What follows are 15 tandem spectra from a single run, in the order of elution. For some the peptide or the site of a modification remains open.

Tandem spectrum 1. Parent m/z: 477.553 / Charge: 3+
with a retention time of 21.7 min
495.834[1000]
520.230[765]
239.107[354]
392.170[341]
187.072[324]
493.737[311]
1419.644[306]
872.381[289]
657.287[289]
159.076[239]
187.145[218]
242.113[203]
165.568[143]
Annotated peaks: 159.08 a2, 187.07 b2, 392.17 y3, 520.23 y4, 657.29 y5, 872.38 y7
Rank 1: ADGTTLNTHQGC(+57.02)R
ID confidence: 0.90
Close rivals: none in contention
Modified residues: carbamidomethylation on C12; Calculated mass: 1429.6368 Da; Bond coverage: 5 of 12; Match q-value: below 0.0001; Order not shown by the fragments: A1-D2, G3-L6, N7-T8, G11-R13

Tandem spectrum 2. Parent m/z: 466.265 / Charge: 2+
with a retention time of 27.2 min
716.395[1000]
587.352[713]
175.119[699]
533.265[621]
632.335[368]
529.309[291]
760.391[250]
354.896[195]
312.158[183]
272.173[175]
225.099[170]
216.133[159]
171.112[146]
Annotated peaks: 171.11 int(GL), 175.12 y1, 216.13 b2, 587.35 y5, 716.40 y6
Rank 1: SKEGLIER
ID confidence: 0.90
Close rivals: none in contention
Modified residues: none; Calculated mass: 930.5134 Da; Bond coverage: 3 of 7; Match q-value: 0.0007; Order not shown by the fragments: S1-K2, G4-E7

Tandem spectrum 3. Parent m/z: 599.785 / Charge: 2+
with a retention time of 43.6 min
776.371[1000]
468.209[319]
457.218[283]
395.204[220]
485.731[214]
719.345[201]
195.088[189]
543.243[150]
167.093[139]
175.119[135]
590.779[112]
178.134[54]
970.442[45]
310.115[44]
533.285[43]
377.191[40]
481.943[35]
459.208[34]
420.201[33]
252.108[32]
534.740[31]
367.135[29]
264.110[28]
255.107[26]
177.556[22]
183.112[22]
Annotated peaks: 167.09 int(GH-28), 175.12 y1, 195.09 int(GH), 252.11 int(GHG), 310.12 int(DGH), 367.14 int(DGHG), 420.20 y3, 457.22 y8^2, 485.73 y9^2, 533.29 y4, 543.24 y10^2, 590.78 p-18^2, 719.35 y6, 776.37 y7, 970.44 y9
Rank 1: LDGHGGELMNR
ID confidence: 0.99
Close rivals: none in contention
Modified residues: none; Calculated mass: 1197.5561 Da; Bond coverage: 8 of 10; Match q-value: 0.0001; Order not shown by the fragments: G6-E7, M9-N10

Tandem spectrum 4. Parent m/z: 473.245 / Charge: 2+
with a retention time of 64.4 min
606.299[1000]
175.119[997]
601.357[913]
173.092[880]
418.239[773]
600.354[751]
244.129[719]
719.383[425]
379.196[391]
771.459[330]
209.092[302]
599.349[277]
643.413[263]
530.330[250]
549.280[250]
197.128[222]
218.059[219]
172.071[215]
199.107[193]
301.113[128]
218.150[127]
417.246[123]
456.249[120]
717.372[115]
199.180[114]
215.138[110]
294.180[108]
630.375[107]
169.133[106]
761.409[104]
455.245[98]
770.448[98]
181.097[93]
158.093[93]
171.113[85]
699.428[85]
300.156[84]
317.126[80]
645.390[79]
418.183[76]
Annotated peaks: 158.09 y1-17, 175.12 y1, 199.11 a2, 209.09 b2-18, 244.13 int(SGV), 379.20 b4-18, 418.24 y4, 549.28 y5, 606.30 y6, 719.38 y7
Rank 1: EPLGMSGVR
ID confidence: 0.99
Close rivals: none in contention
Modified residues: none; Calculated mass: 944.4750 Da; Bond coverage: 5 of 8; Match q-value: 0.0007; Order not shown by the fragments: E1-P2, S6-V8

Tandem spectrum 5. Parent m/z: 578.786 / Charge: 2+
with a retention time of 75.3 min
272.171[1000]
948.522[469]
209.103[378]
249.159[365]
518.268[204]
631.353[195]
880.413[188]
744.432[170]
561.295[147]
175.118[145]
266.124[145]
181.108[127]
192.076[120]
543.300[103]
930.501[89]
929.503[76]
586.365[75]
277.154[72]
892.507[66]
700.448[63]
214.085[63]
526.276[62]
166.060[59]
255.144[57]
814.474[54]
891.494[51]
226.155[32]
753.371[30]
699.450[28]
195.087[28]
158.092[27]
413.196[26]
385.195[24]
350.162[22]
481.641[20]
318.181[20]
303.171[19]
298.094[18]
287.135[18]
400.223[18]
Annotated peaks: 158.09 y1-17, 175.12 y1, 249.16 a2, 255.14 y2-17, 272.17 y2, 277.15 b2, 880.41 y8
Rank 1: YLSSGVYDPR
ID confidence: 0.90
Close rivals: none in contention
Modified residues: none; Calculated mass: 1155.5560 Da; Bond coverage: 3 of 9; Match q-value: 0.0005; Order not shown by the fragments: Y1-L2, S3-D8
Probably co-isolated: AHGFLIGGTAGR [z=2] - 209.10 b2, 266.12 b3, 413.20 b4, 518.27 y6, 526.28 b5, 631.35 y7, 744.43 y8, 948.52 y10

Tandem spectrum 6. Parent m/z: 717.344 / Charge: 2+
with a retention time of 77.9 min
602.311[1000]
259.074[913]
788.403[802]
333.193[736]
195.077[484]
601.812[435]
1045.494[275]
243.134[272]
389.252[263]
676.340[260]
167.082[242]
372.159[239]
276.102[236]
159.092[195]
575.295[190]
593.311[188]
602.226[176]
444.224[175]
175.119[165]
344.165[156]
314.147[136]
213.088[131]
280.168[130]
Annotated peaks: 159.09 immonium W, 243.13 int(LE), 259.07 b2-17, 276.10 b2, 314.15 int(ANQ), 333.19 y2, 372.16 b3-17, 444.22 y3-17, 575.30 y4, 788.40 y7
Rank 1: QM(+15.99)LEQAAANQWK
ID confidence: 0.90
Close rivals: none in contention
Modified residues: oxidation on M2; Calculated mass: 1432.6769 Da; Bond coverage: 4 of 11; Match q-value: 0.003; Order not shown by the fragments: Q1-M2, L3-Q5, N9-Q10, W11-K12

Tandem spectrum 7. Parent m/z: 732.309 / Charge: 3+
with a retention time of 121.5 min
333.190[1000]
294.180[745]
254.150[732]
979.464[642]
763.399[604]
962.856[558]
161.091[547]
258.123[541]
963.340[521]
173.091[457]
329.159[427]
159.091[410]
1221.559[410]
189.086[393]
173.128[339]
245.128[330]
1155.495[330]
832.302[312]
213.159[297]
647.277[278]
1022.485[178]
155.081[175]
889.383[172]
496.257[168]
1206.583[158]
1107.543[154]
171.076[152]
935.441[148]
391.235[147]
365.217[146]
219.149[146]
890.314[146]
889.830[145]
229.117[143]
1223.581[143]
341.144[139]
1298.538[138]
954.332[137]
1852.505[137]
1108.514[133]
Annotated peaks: 159.09 immonium W, 161.09 a2, 171.08 b2-18, 189.09 b2, 333.19 y2, 341.14 int(GAPD), 647.28 int(PDRYD), 889.38 y14^2, 979.46 y7, 1221.56 y10
Rank 1: TSDNFDMYNGAPDRYDWK
ID confidence: 0.90
Close rivals: none in contention
Modified residues: none; Calculated mass: 2193.9062 Da; Bond coverage: 5 of 17; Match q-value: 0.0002; Order not shown by the fragments: T1-S2, D3-N4, F5-Y8, N9-A11, P12-D16, W17-K18

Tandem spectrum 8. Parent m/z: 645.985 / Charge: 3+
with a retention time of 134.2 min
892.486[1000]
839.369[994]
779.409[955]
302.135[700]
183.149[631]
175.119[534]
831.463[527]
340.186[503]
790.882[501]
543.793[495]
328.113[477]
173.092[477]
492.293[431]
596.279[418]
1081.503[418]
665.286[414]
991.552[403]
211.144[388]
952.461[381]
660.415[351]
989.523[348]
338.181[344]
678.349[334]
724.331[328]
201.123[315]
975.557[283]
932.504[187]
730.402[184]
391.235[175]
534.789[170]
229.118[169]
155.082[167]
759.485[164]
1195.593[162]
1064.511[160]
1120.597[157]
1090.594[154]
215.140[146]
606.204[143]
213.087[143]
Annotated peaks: 338.18 b4-18, 391.24 y3, 660.42 y5, 665.29 b7-18, 759.49 y6, 790.88 y13^2, 975.56 y8, 1090.59 y9
Rank 1: QGGLPDDYDSEVLRPFK
ID confidence: 0.90
Close rivals: none in contention
Modified residues: none; Calculated mass: 1934.9374 Da; Bond coverage: 6 of 16; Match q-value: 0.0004; Order not shown by the fragments: Q1-L4, P5-Y8, S10-E11, L13-R14, P15-K17

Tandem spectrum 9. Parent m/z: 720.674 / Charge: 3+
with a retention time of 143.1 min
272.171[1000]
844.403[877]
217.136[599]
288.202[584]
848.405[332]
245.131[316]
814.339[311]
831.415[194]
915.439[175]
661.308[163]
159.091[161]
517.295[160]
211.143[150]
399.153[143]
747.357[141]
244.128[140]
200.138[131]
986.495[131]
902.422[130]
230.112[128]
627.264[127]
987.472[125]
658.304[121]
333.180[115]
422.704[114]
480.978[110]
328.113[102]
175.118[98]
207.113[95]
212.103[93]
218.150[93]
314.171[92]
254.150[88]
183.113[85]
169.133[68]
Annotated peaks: 200.14 y2-18, 212.10 int(ASA-18), 218.15 y2, 230.11 int(ASA), 244.13 b3, 314.17 int(AEL), 328.11 int(PDD), 333.18 y3, 399.15 int(APDD), 422.70 y8^2, 517.30 y5, 627.26 int(PDDALD), 747.36 y7, 814.34 b9-18, 844.40 y8, 915.44 y9, 986.50 y10
Rank 1: AATMDAAAELASAAAPDDALDAK
ID confidence: 0.90
Close rivals: none in contention
Modified residues: none; Calculated mass: 2159.0052 Da; Bond coverage: 8 of 22; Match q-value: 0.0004; Order not shown by the fragments: A1-T3, M4-A13, A19-L20, A22-K23

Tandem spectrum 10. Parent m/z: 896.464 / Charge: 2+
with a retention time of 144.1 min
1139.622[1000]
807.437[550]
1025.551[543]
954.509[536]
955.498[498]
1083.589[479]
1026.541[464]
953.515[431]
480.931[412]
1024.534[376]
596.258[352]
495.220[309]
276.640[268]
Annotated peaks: 495.22 b4, 596.26 b5, 807.44 y7, 1083.59 y9
Rank 1: LDEHTLYLPYATSLR
ID confidence: 0.90
Close rivals: none in contention
Modified residues: none; Calculated mass: 1790.9203 Da; Bond coverage: 4 of 14; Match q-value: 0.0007; Order not shown by the fragments: L1-H4, Y7-L8, P9-R15

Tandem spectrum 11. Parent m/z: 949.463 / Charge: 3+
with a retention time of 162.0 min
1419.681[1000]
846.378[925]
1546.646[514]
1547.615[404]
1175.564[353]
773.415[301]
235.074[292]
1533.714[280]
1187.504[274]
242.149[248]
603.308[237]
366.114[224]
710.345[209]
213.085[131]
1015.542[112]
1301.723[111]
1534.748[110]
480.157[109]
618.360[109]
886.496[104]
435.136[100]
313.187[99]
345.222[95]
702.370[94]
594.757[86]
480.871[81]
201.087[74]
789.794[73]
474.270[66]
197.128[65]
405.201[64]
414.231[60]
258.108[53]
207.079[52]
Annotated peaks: 242.15 b3, 313.19 b4, 405.20 y3, 846.38 y7, 1187.50 y10, 1546.65 y13
Rank 1: GAIAELQGLGYKVPDFPEDPQTDEEK
ID confidence: 0.60
Close rivals: another sequence or form, probability 0.40
Probably co-isolated: M(+15.99)SMNPFC(+57.02)EIAVEEAVR [z=2] - 235.07 b2, 345.22 y3, 366.11 b3, 480.16 b4, 603.31 y5, 702.37 y6, 773.42 y7, 886.50 y8, 1015.54 y9, 1175.56 y10, 1419.68 y12

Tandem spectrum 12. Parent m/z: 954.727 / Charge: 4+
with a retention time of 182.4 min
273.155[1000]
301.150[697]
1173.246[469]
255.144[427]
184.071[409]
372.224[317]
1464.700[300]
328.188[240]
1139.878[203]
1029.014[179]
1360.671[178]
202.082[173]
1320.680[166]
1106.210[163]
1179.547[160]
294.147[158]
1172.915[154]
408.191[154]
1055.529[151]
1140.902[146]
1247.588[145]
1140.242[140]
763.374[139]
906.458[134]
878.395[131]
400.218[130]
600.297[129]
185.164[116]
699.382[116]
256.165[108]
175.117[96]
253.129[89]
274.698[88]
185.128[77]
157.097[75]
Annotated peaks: 184.07 b3-18, 202.08 b3, 256.17 int(GVV), 273.16 a4, 294.15 y2, 301.15 b4, 372.22 a5, 400.22 b5, 408.19 y3, 763.37 y7, 878.40 y8, 1247.59 y12, 1320.68 b26^2, 1360.67 y13, 1464.70 y27-17^2
Rank 1: GSGVVTAADIQLDHDVEIINGDHVIANLADNGALNM(+15.99)K
ID confidence: 0.90
Close rivals: none in contention
Modified residues: oxidation on M36; Calculated mass: 3814.8796 Da; Bond coverage: 10 of 36; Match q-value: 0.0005; Order not shown by the fragments: G1-G3, T6-V24, N27-A29, N31-L34, M36-K37

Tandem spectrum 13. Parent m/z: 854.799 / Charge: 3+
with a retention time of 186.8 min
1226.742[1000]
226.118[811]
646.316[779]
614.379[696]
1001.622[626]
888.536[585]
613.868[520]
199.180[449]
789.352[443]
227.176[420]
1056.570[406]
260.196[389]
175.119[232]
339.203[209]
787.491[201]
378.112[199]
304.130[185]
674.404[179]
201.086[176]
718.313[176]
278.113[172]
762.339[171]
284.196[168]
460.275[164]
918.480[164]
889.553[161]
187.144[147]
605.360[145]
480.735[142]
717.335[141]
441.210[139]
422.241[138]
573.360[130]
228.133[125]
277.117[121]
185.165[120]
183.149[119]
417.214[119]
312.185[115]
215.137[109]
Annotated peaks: 187.14 int(LT-28), 199.18 a2, 201.09 int(AE), 215.14 int(LT), 226.12 int(PQ), 227.18 b2, 260.20 y2, 278.11 int(YN), 284.20 b3, 339.20 int(PQL), 441.21 int(PSANA), 460.28 y4, 573.36 y5, 605.36 y11-17^2, 613.87 y11^2, 674.40 y6, 787.49 y7, 888.54 y8, 1001.62 y9, 1226.74 y11
Rank 1: LLGYTPSANAYNAPQLTLTLAELK
ID confidence: 0.90
Close rivals: none in contention
Modified residues: none; Calculated mass: 2561.3741 Da; Bond coverage: 10 of 23; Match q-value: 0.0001; Order not shown by the fragments: Y4-A13, P14-Q15, A21-E22, L23-K24

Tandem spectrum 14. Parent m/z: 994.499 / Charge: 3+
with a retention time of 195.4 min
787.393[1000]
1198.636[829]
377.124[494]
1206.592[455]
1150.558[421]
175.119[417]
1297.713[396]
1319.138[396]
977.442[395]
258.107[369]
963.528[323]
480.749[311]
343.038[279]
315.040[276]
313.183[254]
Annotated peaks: 175.12 y1, 258.11 int(QE), 313.18 b3, 787.39 y7, 1198.64 y11, 1206.59 y22^2, 1297.71 y12
Rank 1: ALQEQLAEDGYDLHTVLANLPLDASER
ID confidence: 0.60
Close rivals: another sequence or form, probability 0.40

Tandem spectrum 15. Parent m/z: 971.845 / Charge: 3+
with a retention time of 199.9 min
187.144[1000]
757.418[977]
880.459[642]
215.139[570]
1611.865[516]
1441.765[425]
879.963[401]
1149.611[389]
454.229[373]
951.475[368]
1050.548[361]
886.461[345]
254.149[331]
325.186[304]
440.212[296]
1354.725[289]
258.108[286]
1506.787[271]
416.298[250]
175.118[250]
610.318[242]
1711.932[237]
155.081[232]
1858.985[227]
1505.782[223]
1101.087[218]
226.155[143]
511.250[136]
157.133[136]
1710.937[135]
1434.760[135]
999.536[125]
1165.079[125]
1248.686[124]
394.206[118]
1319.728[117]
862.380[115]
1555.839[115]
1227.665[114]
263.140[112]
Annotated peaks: 175.12 y1, 187.14 a2, 215.14 b2, 258.11 int(ADA), 416.30 y3, 454.23 b5-18, 757.42 y6, 886.46 y7, 999.54 y8, 1354.73 y12, 1441.77 y13, 1611.87 y15, 1710.94 y16, 1711.93 y16 13C
Rank 1: TLADALEGADVFVGLSGANLLEPEDLKR
ID confidence: 0.90
Close rivals: none in contention
Modified residues: none; Calculated mass: 2912.5131 Da; Bond coverage: 10 of 27; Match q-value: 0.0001; Order not shown by the fragments: T1-L2, A3-F12, G14-L15, G17-L20, P23-D25, L26-K27

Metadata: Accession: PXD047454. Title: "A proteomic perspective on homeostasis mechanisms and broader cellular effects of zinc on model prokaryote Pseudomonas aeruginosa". The biological source of the sample is Pseudomonas aeruginosa PAO1. Proteomic study of how zinc availability affects Pseudomonas aeruginosa, comparing cultures grown in M9 minimal medium with or without 14.2 µM added Zn2+. Strain MPAO1 and a cntM knockout unable to make the zinc-complexing metabolite pseudopaline were used, with biological triplicates analysed by both DDA and DIA. Protease used: trypsin. MS used: Q Exactive.